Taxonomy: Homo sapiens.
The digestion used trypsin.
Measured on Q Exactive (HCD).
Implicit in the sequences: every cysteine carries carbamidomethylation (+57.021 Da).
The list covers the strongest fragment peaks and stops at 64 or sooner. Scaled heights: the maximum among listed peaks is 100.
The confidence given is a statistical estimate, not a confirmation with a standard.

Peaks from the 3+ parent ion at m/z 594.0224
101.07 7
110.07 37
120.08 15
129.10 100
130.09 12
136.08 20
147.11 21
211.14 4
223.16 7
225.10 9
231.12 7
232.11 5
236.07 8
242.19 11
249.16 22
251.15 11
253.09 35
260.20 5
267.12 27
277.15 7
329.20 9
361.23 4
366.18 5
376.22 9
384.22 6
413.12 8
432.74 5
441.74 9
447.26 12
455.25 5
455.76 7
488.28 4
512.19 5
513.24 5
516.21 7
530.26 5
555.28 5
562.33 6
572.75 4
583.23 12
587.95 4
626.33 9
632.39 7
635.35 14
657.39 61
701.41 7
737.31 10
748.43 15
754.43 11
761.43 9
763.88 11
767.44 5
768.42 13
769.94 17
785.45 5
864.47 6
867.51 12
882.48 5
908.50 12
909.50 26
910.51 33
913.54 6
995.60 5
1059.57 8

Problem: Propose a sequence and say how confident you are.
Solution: LKHLDFLKQPLATQK
Posterior probability: 0.99

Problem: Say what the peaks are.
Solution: y1-18 129.10 | y6 657.39 | imm. H 110.07 | y1 147.11 | y13^2+ 769.94 | imm. F 120.08 | y7-17 768.42 | b7 867.51 | y1-17 130.09 | y4 447.26 | b2 242.19 | b6 754.43 | y3 376.22 | y6^2+ 329.20 | y12^2+ 701.41 | imm. Q 101.07 | b9^2+ 562.33 | y8 913.54 | y7-18^2+ 384.22 | y7 785.45 | y7-18 767.44 | b8 995.60 | int. HLDF 513.24 | int. HLD 366.18 | b3-18 361.23

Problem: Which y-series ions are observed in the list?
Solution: y1, y3, y4, y6, y7, y8, y12 and y13.